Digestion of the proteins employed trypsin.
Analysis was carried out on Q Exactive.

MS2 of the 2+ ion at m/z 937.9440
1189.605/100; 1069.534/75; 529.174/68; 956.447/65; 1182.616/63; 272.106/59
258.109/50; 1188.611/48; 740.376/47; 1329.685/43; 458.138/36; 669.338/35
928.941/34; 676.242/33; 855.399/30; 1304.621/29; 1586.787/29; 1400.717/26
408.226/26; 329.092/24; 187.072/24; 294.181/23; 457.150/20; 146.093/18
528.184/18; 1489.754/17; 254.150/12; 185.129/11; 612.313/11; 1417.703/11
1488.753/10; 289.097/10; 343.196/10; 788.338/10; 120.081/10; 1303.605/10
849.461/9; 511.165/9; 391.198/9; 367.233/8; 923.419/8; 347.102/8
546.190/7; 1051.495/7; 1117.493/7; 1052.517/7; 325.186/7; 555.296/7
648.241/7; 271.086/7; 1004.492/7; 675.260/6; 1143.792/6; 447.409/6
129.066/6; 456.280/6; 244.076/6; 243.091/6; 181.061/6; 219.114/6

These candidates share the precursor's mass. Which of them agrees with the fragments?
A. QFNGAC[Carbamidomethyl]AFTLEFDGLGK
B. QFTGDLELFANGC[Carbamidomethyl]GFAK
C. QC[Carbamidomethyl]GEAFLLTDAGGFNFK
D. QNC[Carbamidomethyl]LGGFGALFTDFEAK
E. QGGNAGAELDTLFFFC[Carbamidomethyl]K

Final answer: C, QC[Carbamidomethyl]GEAFLLTDAGGFNFK.

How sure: 0.99
Annotated peaks: imm F (120.081), internal-AG (129.066), internal-GE (187.072), internal-AF (219.114), internal-GEA (258.109), b2-H2O (271.086), b2 (289.097), y2 (294.181), b3-NH3 (329.092), internal-C[Carbamidomethyl]GE (347.102), y3-NH3 (391.198), y3 (408.226), b4-H2O (457.150), b4-NH3 (458.138), b5-H2O (528.184), b5-NH3 (529.174), b5 (546.190), y4 (555.296), y5 (612.313), y6 (669.338), b6-H2O (675.260), b6-NH3 (676.242), y7 (740.376), b7-H2O (788.338), y8 (855.399), p-H2O 2+ (928.941), y9 (956.447), y10-NH3 (1052.517), y10 (1069.534), b10-H2O (1117.493), y11 (1182.616), y12 (1329.685), y13 (1400.717), y15 (1586.787)